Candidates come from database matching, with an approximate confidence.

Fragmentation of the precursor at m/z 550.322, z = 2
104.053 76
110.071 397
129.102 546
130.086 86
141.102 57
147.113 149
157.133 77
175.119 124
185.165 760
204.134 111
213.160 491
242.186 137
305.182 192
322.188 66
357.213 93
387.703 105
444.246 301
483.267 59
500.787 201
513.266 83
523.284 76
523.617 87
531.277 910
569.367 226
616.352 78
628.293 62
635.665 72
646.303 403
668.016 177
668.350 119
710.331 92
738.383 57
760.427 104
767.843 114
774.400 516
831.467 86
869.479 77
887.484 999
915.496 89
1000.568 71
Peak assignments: 887.484 y8 | 531.277 y5 | 185.165 a2 | 129.102 y1-H2O | 774.400 y7 | 213.160 b2 | 646.303 y6 | 444.246 y8++ | 569.367 b5 | 500.787 y9++ | 305.182 y3 | 147.113 y1 | 242.186 int(LK) | 204.134 y2 | 387.703 y7++ | 357.213 int(LKD) | 130.086 y1-NH3 | 513.266 y5-H2O | 869.479 y8-H2O | 1000.568 y9 | 628.293 y6-H2O
Potential peptides:
#1 VILKDPETGK (very high)
Modified residues: none
Formula: C49H86N12O16
Calculated monoisotopic mass: 1098.6285 Da
Protein: DUF58 domain-containing protein (Amuc_1780, B2UMP2)
Location: 224-233
Species: Akkermansia muciniphila
Precursor neutral mass: 1098.629 Da
Order not fixed by the main ion series: P6-E7

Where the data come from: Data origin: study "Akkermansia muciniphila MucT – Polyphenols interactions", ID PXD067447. Sampled organism(s): Akkermansia muciniphila ATCC BAA-835. The sample: strain: MucT (ATCC BAA-835); material: cells; medium: basal medium; treatment: vehicle control; time: 21 h. Protein cleavage by trypsin. Setup: Orbitrap Exploris 480, HCD.